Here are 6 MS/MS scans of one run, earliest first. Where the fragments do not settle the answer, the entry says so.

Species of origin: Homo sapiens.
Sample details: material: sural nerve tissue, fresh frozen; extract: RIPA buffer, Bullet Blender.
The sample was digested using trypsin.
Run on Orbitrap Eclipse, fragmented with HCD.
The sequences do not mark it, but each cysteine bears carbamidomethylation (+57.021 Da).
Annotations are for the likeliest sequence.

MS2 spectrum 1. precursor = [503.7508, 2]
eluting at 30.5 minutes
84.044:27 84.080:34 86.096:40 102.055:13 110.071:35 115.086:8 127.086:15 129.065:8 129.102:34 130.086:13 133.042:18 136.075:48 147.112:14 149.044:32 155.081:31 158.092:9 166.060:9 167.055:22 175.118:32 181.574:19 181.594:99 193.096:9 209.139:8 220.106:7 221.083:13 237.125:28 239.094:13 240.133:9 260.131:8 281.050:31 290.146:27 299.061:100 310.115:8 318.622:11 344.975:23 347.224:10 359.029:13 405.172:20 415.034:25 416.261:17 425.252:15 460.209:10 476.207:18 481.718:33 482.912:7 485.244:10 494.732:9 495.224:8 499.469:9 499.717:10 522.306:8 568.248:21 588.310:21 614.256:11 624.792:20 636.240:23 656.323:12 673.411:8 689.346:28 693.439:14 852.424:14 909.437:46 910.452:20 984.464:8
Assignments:
84.044  imm. Q-NH3
86.096  imm. L/I
127.086  a2
136.075  imm. Y
155.081  b2
158.092  y1-NH3
175.118  y1
290.146  a3
416.261  y3
476.207  b5
588.310  y5
689.346  y6
852.424  y7
909.437  y8
Best match: PGYTGDQIR
Probability correct: 99%
Monoisotopic mass: 1005.4880 Da; Cleavages seen: 7 of 8; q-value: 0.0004; Organism: Homo sapiens; Neutral mass: 1005.487 Da

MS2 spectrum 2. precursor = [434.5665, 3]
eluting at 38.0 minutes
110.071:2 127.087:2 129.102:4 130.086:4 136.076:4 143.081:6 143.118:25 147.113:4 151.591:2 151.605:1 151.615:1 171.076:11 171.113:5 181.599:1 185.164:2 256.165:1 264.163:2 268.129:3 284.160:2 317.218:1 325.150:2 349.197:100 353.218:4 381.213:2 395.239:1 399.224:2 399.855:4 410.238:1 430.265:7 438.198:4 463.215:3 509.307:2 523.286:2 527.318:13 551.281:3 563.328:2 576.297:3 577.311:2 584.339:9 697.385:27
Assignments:
110.071  imm. H
129.102  y1-H2O
130.086  y1-NH3
136.076  imm. Y
147.113  y1
463.215  y4
563.328  b5
576.297  y5
Best match: AIHQLYLDSNK
Probability correct: 85%
Monoisotopic mass: 1300.6776 Da; Cleavages seen: 4 of 10; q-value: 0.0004; Organism: Homo sapiens; Neutral mass: 1300.678 Da

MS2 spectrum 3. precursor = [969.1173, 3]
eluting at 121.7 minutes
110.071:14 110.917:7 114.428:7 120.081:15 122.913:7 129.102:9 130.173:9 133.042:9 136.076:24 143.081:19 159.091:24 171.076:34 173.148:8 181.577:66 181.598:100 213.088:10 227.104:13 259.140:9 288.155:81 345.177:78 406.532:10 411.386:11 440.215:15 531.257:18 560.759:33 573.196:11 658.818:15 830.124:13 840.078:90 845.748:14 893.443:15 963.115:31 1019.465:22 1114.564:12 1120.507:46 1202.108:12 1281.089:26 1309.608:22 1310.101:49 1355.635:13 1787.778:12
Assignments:
110.071  imm. H
120.081  imm. F
143.081  int(GP[Oxidation]-CO)
159.091  imm. W
171.076  int(GP[Oxidation])
213.088  int(PD)
227.104  int(PE)
288.155  y3
345.177  y4
440.215  int(PVQD)
531.257  y5
560.759  b10^2+
658.818  b12^2+
963.115  precursor-H2O^3+
1019.465  b9
1120.507  b10
1281.089  b22^2+
1309.608  b23^2+
1310.101  b23^2+ 13C
Best match: APHPDQPEFTPVQDELEAMELWGP[Oxidation]GV
Probability correct: 40%
Neutral mass: 2904.330 Da

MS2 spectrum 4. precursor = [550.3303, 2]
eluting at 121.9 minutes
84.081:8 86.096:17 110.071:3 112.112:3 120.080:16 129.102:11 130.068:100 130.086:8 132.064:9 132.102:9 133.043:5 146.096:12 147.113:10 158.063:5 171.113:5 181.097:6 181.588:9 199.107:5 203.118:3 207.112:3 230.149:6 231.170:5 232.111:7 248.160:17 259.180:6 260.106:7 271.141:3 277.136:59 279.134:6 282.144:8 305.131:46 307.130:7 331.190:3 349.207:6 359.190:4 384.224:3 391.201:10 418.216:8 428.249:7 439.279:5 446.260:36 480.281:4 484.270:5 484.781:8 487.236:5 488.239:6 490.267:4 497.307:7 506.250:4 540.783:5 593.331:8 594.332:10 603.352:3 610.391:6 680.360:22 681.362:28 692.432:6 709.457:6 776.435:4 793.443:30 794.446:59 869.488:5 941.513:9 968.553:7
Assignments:
86.096  imm. L/I
132.102  y1
133.043  imm. C(cam)
231.170  y2
391.201  y3
480.281  b5-NH3
490.267  y4
497.307  b5
603.352  y5
610.391  b6
692.432  b7-NH3
709.457  b7
869.488  b8
968.553  b9
Best match: LLGNVLVCVL
Probability correct: 80%
Neutral mass: 1098.646 Da

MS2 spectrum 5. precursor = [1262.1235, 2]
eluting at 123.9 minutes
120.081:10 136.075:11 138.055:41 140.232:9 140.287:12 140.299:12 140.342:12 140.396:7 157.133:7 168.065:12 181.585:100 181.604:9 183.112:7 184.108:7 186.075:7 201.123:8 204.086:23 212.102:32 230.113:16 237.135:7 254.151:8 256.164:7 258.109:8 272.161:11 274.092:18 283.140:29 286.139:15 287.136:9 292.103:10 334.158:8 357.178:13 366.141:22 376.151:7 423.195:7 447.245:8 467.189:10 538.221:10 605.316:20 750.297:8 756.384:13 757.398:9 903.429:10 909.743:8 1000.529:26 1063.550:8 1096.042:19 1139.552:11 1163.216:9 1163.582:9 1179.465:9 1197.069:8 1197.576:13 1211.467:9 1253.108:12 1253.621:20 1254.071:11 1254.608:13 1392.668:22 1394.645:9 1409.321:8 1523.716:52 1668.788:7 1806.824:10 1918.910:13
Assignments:
254.151  int(ALS-H2O)
258.109  int(ADA)
272.161  int(ALS)
283.140  int(PNA)
286.139  b3
287.136  int(TNA)
334.158  y3
357.178  b4
423.195  int(AHVD)
447.245  y4
467.189  int(HVDD)
605.316  y6
756.384  b8
903.429  b18^2+
1000.529  y10
1063.550  b11
1253.108  precursor-H2O^2+
1253.621  precursor-NH3^2+
1392.668  b14
1523.716  b15
1668.788  y16
1918.910  b19
Best match: VADALTNAVAHVDDMPNALSALSDL
Probability correct: 90%
Monoisotopic mass: 2522.2323 Da; Cleavages seen: 11 of 24; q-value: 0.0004; Organism: Homo sapiens; Neutral mass: 2522.232 Da

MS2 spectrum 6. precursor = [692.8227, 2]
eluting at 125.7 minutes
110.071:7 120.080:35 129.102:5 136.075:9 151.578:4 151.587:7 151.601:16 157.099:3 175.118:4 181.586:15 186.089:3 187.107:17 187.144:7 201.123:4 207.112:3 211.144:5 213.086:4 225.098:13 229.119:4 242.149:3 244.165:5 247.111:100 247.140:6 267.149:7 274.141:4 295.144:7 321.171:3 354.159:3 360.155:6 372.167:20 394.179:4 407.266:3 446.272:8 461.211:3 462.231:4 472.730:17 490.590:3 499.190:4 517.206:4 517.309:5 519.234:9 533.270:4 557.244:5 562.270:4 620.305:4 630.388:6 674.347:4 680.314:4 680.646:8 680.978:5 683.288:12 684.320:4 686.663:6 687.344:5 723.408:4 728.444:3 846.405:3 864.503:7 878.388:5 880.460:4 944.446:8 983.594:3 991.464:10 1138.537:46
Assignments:
110.071  imm. H
120.080  imm. F
201.123  int(DL-CO)
225.098  b2
229.119  int(DL)
247.111  y2
267.149  int(FF-CO)
295.144  int(FF)
354.159  b3-H2O
360.155  int(PFD)
372.167  b3
394.179  y3
519.234  b4
620.305  int(PFDLF)
878.388  b7
991.464  b8
1138.537  b9
Best match: SHFFPFDLFPM
Probability correct: 99%
Monoisotopic mass: 1383.6322 Da; Cleavages seen: 6 of 10; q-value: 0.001; Organism: Homo sapiens; Neutral mass: 1383.631 Da